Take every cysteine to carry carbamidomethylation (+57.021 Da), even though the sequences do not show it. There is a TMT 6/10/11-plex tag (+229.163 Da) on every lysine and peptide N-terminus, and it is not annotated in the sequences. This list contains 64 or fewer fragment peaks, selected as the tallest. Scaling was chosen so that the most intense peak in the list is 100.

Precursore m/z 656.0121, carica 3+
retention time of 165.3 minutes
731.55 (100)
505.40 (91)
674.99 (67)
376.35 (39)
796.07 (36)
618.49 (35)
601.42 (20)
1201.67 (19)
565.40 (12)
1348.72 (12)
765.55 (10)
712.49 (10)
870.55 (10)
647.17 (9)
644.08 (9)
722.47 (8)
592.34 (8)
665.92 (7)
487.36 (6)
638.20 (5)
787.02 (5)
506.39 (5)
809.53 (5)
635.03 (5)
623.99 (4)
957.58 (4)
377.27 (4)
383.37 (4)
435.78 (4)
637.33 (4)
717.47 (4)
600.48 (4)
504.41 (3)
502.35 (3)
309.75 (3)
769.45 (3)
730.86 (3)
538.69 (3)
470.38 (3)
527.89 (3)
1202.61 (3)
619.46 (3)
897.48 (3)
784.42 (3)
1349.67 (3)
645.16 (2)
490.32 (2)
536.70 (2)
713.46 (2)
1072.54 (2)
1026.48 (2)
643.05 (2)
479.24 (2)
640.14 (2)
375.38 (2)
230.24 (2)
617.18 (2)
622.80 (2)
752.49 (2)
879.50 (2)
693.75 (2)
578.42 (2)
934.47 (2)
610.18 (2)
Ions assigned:
  376.35 y1+ +K
  505.40 y2+ +E
  618.49 y3+ +I
  309.75 y3++
  765.55 y4+ +F
  383.37 y4++
  565.40 b3+ +STF
  712.49 b4+ +F
  769.45 b5+ +G
  870.55 b6+ +T
  435.78 b6++
  957.58 b7+ +S
  479.24 b7++
  1072.54 b8+ +D
  1201.67 b9+ +E
  1348.72 b10+ +F
  674.99 b10++
  731.55 b11++ +I
  796.07 b12++ +E
  487.36 y2-H2O+
  600.48 y3-H2O+
  470.38 b7-H2O++
  527.89 b8-H2O++
  592.34 b9-H2O++
  665.92 b10-H2O++
  722.47 b11-H2O++
  787.02 b12-H2O++
  601.42 b9++ or y3-NH3+
  377.27 y1+ 13C
  506.39 y2+ 13C
  619.46 y3+ 13C
  713.46 b4+ 13C
  1202.61 b9+ 13C
  1349.67 b10+ 13C
Sequence: STFFGTSDEFIEK
Confidence: 0.99
Modified residues: only the fixed ones | Chemical formula: C85[13C]8H138N16[15N]2O28 | Calculated monoisotopic mass: 1965.0137 Da | Precursor error: +0.4 ppm | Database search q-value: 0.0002 | Species: Homo sapiens | Stretches of unproven order: S1-F3

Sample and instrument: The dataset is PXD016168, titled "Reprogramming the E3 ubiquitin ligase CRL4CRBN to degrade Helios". Taxonomy: Homo sapiens. Conditions of this sample: run type: fraction series; strain: Jurkat; material: cells; health: T-cell acute lymphoblastic leukemia cell line; time: 4 hours; tmt channels: vehicle (DMSO) x3, ALV1 1 µM, ALV2 1 µM; fraction: 20. The protein sample was treated with trypsin for digestion. Acquisition: CID on Orbitrap Fusion Lumos. Fragment m/z values are accurate only to about 0.5.